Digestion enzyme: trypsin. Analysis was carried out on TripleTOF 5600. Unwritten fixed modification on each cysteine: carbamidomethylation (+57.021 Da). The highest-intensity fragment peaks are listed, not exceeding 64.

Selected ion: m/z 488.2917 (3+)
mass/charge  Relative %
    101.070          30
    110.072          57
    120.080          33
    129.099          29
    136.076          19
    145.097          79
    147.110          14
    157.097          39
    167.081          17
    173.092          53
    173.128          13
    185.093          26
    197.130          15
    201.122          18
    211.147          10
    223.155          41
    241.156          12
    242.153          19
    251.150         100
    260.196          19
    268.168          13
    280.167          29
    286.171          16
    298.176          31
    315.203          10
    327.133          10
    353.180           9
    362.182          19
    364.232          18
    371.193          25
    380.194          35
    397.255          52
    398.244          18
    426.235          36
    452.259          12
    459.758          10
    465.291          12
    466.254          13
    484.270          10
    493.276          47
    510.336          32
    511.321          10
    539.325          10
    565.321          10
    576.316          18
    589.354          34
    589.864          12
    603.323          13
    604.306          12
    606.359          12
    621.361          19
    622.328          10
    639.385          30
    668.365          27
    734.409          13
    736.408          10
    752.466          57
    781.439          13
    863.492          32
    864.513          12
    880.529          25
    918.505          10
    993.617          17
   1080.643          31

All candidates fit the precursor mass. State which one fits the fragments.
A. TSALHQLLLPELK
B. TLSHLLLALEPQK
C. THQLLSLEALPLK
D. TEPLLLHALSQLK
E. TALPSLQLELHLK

E, that is, TALPSLQLELHLK.

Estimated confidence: 0.99
Ions assigned: imm Q = 101.070, imm H = 110.072, a2 = 145.097, b2 = 173.092, y2 = 260.196, b3-18 = 268.168, internal-LPS-18 = 280.167, b3 = 286.171, internal-LPS = 298.176, internal-QLE-18 = 353.180, internal-ELH-18 = 362.182, internal-LHL = 364.232, internal-QLE = 371.193, internal-ELH = 380.194, y3 = 397.255, internal-PSLQ = 426.235, b5-18 = 452.259, internal-LELH = 493.276, y4 = 510.336, y10^2 = 589.354, y5-18 = 621.361, y5 = 639.385, internal-PSLQLE = 668.365, y6 = 752.466, y7-17 = 863.492, y7 = 880.529, y8 = 993.617, y9 = 1080.643